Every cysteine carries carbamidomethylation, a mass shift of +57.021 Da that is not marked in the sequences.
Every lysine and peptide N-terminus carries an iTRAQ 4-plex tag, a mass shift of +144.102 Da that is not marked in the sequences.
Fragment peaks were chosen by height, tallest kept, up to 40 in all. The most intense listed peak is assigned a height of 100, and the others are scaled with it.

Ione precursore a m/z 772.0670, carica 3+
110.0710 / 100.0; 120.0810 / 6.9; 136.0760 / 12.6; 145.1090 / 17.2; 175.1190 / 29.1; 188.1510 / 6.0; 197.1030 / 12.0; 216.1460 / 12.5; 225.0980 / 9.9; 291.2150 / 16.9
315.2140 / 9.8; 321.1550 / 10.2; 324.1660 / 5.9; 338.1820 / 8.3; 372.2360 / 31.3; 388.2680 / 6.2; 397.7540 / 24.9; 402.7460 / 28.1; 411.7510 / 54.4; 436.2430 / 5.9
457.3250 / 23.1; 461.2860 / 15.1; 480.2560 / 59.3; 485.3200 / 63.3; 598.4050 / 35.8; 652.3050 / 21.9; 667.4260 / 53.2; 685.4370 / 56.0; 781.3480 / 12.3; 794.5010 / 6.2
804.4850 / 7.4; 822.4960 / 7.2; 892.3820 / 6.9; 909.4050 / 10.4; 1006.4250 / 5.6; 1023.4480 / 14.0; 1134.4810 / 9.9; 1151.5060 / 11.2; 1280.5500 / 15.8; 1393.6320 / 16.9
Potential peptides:
* AVGLISHVLEQNQEGDAAYR | very high, 99%
Mods: only the fixed ones
Elemental formula: C97[13C]3H160N29[15N]O33
Intensity explained: 93%
Backbone bonds with an ion: 17 of 19
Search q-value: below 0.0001
From protein: Methylglutaconyl-CoA hydratase, mitochondrial (Auh, Q9JLZ3)
Protein's organism: Mus musculus
Neutral mass: 2313.179 Da
Matched peaks: 175.1190 [y1], 338.1820 [y2], 480.2560 [y4], 652.3050 [y6], 781.3480 [y7], 909.4050 [y8], 1023.4480 [y9], 1151.5060 [y10], 1280.5500 [y11], 1393.6320 [y12], 216.1460 [b1], 315.2140 [b2], 372.2360 [b3], 485.3200 [b4], 598.4050 [b5], 685.4370 [b6], 822.4960 [b7], 411.7510 [b7^2+], 461.2860 [b8^2+], 321.1550 [y2-17], 892.3820 [y8-17], 1006.4250 [y9-17], 1134.4810 [y10-17], 667.4260 [b6-18], 804.4850 [b7-18], 402.7460 [b7-18^2+], 188.1510 [a1], 457.3250 [a4], 794.5010 [a7], 197.1030 [int SH-28], 225.0980 [int SH], 324.1660 [int SHV], 110.0710 [Imm-H], 136.0760 [Imm-Y], 145.1090 [intact tag]

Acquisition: The sample originates from Mus musculus. Recorded for this sample: material: sperm; itraq mix: Cmtm4 knockout and wild type. Peptides were produced with trypsin as the protease. MS used: Q Exactive.